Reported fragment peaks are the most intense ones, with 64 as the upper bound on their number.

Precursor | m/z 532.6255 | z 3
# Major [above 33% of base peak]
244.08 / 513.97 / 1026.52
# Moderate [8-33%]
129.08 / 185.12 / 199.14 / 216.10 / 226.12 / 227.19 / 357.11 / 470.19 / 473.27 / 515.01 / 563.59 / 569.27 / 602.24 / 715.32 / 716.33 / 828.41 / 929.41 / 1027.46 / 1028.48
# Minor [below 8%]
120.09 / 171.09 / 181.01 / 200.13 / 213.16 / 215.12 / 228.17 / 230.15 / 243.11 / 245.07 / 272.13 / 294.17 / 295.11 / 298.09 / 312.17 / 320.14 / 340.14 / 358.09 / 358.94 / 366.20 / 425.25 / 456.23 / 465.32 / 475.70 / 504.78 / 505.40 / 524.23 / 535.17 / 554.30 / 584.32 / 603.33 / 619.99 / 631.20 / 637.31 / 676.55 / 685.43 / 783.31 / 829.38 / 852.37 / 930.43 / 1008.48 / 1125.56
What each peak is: 312.17: y(2); 425.25: y(3); 213.16: y(3)²⁺; 524.23: y(4); 637.31: y(5); 852.37: y(7); 685.43: y(11)²⁺; 227.19: b(2); 294.17: y(2)-H2O; 199.14: a(2)
First choice: LIEEC[Carbamidomethyl]VSQIVLHR (90%)
Elemental formula: C69H118N20O21S | Precursor error: +2.9 ppm | Bonds covered: 6 of 12 | Order taken from the database: E3-V6, S7-Q8, H12-R13

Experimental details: The sample was obtained from Exaiptasia diaphana. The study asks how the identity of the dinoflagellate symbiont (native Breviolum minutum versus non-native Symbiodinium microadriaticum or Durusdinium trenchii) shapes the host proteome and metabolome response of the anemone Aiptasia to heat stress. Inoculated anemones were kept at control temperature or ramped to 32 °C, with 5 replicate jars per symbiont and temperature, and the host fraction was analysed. Experimental condition: material: host tissue fraction (symbionts removed). Peptides were generated by digestion with trypsin. Acquisition details: instrument Orbitrap Fusion Lumos, fragmentation HCD. The fragment scans are low resolution (about ±0.5 m/z).